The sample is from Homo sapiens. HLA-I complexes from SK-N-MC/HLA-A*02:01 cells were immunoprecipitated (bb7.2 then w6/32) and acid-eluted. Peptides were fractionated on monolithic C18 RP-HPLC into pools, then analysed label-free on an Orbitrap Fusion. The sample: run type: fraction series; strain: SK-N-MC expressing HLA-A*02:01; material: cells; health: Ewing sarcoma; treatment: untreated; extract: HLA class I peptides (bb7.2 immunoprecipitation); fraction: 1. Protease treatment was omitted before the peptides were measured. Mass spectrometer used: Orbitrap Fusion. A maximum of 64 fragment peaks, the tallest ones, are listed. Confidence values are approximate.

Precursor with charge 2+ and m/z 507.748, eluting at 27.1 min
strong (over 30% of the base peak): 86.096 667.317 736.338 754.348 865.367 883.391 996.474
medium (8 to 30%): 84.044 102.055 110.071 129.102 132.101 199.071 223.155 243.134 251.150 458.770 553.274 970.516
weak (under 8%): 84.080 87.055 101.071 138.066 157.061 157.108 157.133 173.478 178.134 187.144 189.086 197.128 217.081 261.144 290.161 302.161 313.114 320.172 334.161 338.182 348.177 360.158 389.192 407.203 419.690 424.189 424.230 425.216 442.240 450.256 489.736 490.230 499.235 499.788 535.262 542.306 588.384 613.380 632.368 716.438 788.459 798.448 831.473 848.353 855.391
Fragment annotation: 132.101 y1; 261.144 y2; 348.177 y3; 251.150 b2; 338.182 b3; 425.216 b4; 553.274 b5; 667.317 b6; 334.161 b6++; 754.348 b7; 883.391 b8; 243.134 y2-H2O; 320.172 b3-H2O; 407.203 b4-H2O; 535.262 b5-H2O; 736.338 b7-H2O; 223.155 a2; 855.391 a8; 499.235 precursor-NH3++; 189.086 internal SE-CO; 199.071 internal SE-H2O; 217.081 internal SE; 84.044 immonium E-H2O; 86.096 immonium L/I; 87.055 immonium N; 101.071 immonium Q; 102.055 immonium E; 110.071 immonium H
Call: HISSQNSEL
Confidence: 99%
Elemental formula: C41H67N13O17
Explained intensity: 66%
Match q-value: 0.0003
From protein: Telomere-associated protein RIF1 (RIF1, Q5UIP0)
Stretches of unproven order: H1-I2